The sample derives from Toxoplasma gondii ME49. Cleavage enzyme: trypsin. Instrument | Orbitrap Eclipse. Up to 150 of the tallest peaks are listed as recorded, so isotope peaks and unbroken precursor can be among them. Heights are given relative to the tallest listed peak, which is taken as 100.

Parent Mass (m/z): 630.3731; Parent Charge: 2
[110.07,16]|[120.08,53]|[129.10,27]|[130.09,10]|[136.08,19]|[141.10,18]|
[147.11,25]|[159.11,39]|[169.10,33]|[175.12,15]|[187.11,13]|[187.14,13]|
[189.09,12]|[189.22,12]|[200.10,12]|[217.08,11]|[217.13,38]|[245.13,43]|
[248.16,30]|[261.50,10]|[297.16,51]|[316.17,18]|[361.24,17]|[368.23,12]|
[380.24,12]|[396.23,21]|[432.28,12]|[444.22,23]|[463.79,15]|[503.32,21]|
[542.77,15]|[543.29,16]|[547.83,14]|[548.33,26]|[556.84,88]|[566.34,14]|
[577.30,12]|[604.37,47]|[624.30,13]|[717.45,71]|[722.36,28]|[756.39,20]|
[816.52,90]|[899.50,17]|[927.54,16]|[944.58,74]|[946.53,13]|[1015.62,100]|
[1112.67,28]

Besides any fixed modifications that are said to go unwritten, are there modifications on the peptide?
Modifications to report: none.

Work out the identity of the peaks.
m/z 147.11: y1 +K
m/z 248.16: y2 +T
m/z 361.24: y3 +L
m/z 432.28: y4 +A
m/z 503.32: y5 +A
m/z 604.37: y6 +T
m/z 717.45: y7 +L
m/z 816.52: y8 +V
m/z 944.58: y9 +Q
m/z 1015.62: y10 +A
m/z 1112.67: y11 +P
m/z 556.84: y11^2
m/z 245.13: b2 +FP
m/z 316.17: b3 +A
m/z 444.22: b4 +Q
m/z 543.29: b5 +V
m/z 899.50: b9
m/z 129.10: y1-18
m/z 130.09: y1-17
m/z 927.54: y9-17
m/z 463.79: y9-18^2
m/z 547.83: y11-18^2
m/z 548.33: y11-17^2
m/z 217.13: a2
m/z 141.10: int(PA-28)
m/z 169.10: int(PA)
m/z 200.10: int(AQ)
m/z 297.16: int(PAQ)
m/z 396.23: int(PAQV)
m/z 120.08: immonium F

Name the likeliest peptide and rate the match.
FPAQVLTAALTK
Match confidence: 99%

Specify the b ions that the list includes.
b2, b3, b4, b5 and b9.

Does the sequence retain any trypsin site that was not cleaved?
No.